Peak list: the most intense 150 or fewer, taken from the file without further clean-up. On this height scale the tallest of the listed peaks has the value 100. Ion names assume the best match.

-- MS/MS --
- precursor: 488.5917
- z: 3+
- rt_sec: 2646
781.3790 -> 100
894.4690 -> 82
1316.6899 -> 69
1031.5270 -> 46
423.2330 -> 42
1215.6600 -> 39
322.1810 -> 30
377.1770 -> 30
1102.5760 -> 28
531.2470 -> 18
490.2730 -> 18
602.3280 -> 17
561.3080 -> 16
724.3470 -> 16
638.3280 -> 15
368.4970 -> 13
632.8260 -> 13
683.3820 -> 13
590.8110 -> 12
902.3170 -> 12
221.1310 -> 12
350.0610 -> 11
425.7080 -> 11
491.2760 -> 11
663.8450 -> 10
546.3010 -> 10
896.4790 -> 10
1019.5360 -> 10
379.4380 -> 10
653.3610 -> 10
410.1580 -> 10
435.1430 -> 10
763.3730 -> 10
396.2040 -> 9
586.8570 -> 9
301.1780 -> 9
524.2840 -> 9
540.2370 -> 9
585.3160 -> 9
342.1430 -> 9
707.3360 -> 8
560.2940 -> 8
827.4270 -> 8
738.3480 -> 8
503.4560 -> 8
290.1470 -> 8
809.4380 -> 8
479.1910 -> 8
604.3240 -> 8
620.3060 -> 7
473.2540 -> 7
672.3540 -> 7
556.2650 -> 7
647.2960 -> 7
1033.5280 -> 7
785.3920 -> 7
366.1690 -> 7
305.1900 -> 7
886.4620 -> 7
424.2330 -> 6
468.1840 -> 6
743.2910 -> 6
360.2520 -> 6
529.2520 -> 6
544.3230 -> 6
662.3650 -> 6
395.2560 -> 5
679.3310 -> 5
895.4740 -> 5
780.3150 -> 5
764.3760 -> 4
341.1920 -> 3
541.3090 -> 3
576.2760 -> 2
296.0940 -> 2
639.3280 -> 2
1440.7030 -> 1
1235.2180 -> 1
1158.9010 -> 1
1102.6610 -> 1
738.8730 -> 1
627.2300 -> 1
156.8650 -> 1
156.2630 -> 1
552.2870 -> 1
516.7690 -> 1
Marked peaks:
y2: 290.1470
y3: 377.1770
y7: 781.3790
y8: 894.4690
y9: 1031.5270
y10: 1102.5760
y11: 1215.6600
y12: 1316.6899
b6: 683.3820
b8: 827.4270
y5-NH3: 620.3060
y6-NH3: 707.3360
y7-H2O: 763.3730
b5-H2O: 552.2870
b8-H2O: 809.4380
a2: 221.1310
int TLAH: 423.2330
int TLAH M+1: 424.2330
y7-H2O M+1: 764.3760
y8 M+1: 895.4740
Assignment: FTLAHIGSFLSDR
P(correct): 0.99
Other candidates: none found
Modified residues: none
Calculated mass: 1462.7569 Da
Error: -2.5 ppm
Matched intensity: 50%
Bond coverage: 9 of 12
Protein: Glycosyltransferase Family 4 (SAMN05444388_105171, A0A1M5NYJ2)
Position in protein: 247-259
Species: Flavobacterium johnsoniae
Neutral mass: 1462.753 Da
Order not shown by the fragments: G7-S8, F9-L10, D12-R13

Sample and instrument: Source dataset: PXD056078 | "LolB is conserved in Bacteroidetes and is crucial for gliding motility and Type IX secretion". Sample source (organism): Flavobacterium johnsoniae. Digest: trypsin. The peptides were measured on timsTOF Pro.